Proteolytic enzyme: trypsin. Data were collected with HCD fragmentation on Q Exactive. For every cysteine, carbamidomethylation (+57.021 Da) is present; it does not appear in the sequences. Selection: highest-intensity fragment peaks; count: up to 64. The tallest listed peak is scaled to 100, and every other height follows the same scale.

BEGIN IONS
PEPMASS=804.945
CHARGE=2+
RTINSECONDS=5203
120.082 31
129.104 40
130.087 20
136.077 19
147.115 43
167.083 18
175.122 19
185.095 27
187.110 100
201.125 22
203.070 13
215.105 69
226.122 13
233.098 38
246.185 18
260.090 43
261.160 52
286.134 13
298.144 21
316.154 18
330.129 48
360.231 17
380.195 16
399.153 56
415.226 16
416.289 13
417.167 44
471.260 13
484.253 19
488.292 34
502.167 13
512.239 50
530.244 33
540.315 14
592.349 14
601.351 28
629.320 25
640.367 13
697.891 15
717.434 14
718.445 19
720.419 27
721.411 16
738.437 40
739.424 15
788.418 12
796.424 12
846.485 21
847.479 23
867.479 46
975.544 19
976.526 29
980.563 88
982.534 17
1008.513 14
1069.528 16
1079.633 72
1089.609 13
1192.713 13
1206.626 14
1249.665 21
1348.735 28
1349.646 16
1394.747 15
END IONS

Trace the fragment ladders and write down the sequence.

The precursor's neutral mass is 1607.875 Da, given m/z 804.945 and charge 2+.

y series | from C-terminus | start H2O + H+ (19.018):
y1 147.115: +128.097 = K
y2 261.160: +114.045 = N
y3 360.231: +99.071 = V
y4 488.292: +128.061 = Q
y6 738.437: +250.145 = possibly H + L/I (order not shown)
y7 867.479: +129.042 = E
y8 980.563: +113.084 = L/I
y9 1079.633: +99.070 = V
y10 1192.713: +113.080 = L/I
Step from the final y ion to the whole peptide (MH+): 416.17 = an unresolved gap

With a proton (1.007) as the starting point, the b ladder from the N-terminus reads:
b2 215.105: +214.098 = possibly D + V (order not shown)
b3 330.129: +115.024 = D
b4 417.167: +87.038 = S
b5 530.244: +113.077 = L/I
b6 629.320: +99.076 = V
b? 1008.513: +379.193 = an unresolved gap
b? 1249.665: +241.152 = possibly L/I + Q (order not shown)
b? 1348.735: +99.070 = V
Remaining mass between the last b ion and MH+ - H2O: 242.14 = possibly E + L/I, or K + N (order not shown)

Between the cleavages of b 1008.513 and y 738.437, by the precursor mass: 137.06 = H
Between the cleavages of b 1008.513 and y 488.292, by the precursor mass: 113.09 = L/I

Partial sequence: <214.098>DSLVLEHLQVNK. L stands for leucine or isoleucine, which have the same mass.

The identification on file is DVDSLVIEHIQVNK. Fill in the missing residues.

214.098: DV, 214.095 by calculation
Calculated mass 1607.852 Da; observed 1607.875 Da.

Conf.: secure
Peak identities:
a2 187.11
y8 980.56
y9 1079.63
b2 215.11
b4-18 399.15
y2 261.16
b5-18 512.24
b3 330.13
y7 867.48
b4 417.17
y1 147.12
y1-18 129.10
y6 738.44
y4 488.29
b5 530.24
b12 1348.74
b6 629.32
internal-SL 201.13
b11 1249.67
internal-DSL-18 298.14
y1-17 130.09
internal-DSL 316.15
y3 360.23
internal-VDSL 415.23
y6-17 721.41
internal-IEH 380.20
y12^2+ 697.89
y12 1394.75
b9 1008.51
y9^2+ 540.32
y10 1192.71
internal-DS 203.07
y11^2+ 640.37
y4-17 471.26
precursor-17^2+ 796.42